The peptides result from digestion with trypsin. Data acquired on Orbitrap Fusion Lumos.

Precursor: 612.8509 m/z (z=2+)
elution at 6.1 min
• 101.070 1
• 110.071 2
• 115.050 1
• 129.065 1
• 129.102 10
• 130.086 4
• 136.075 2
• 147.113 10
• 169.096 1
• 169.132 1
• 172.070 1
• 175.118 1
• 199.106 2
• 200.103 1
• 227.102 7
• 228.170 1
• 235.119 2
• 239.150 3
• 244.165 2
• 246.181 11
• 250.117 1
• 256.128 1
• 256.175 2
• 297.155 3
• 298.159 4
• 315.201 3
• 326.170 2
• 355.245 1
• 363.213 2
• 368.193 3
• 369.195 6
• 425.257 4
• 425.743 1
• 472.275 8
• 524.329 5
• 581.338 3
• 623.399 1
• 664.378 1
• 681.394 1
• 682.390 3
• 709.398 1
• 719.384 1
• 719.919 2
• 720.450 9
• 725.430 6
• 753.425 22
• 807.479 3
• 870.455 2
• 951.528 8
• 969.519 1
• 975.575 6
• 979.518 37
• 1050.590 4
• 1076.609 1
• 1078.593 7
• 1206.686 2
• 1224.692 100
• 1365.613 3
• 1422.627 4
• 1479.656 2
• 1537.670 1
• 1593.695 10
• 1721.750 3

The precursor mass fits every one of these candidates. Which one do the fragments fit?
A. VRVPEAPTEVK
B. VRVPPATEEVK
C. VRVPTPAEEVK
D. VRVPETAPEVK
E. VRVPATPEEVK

Answer D: VRVPETAPEVK.

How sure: 99%
Explained peaks:
y_1	147.113
y_2	246.181
y_4	472.275
y_8	870.455
y_9	969.519
b_2	256.175
b_3	355.245
b_5	581.338
b_6	682.390
b_7	753.425
b_8²⁺	425.743
b_9	979.518
b_10	1078.593
y_1-H2O	129.102
y_1-NH3	130.086
y_2-H2O	228.170
b_2-NH3	239.150
b_6-H2O	664.378
a_7	725.430
a_9	951.528
a_10	1050.590
p	1224.692
int. VPE	326.170